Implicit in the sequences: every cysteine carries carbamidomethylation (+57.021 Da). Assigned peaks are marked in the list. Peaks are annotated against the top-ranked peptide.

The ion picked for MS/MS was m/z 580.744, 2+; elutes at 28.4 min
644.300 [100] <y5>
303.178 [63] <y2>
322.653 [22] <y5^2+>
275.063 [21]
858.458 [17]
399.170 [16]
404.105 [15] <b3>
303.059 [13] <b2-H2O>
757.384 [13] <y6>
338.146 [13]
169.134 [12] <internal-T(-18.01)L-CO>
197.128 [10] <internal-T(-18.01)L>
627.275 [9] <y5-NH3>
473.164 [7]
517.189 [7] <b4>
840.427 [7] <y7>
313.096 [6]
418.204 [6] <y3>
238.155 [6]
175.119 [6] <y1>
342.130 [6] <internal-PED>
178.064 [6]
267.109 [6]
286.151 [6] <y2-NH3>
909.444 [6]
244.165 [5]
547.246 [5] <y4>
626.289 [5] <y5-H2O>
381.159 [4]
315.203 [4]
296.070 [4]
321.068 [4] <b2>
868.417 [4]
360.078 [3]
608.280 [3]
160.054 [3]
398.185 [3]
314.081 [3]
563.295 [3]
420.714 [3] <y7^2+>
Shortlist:
#1 CCT(-18.01)LPEDQR (prob. 90%)
Modifications: dehydration on T3
Chemical formula: C45H73N15O17S2
Matched intensity: 68%
Protein match: Albumin (Alb, P07724)
Position in protein: 461-469
Protein's organism: Mus musculus
Observed mass: 1159.473 Da
Stretches of unproven order: none

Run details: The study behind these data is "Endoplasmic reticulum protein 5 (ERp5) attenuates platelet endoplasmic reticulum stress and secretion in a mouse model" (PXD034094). The specimen is from Mus musculus. The sample: genotype: wild type; material: platelet releasate; treatment: thrombin 0.5 U/ml; time: 5 min; sex: male. Digested with trypsin. Instrument used: Q Exactive HF. Fragmentation used: HCD.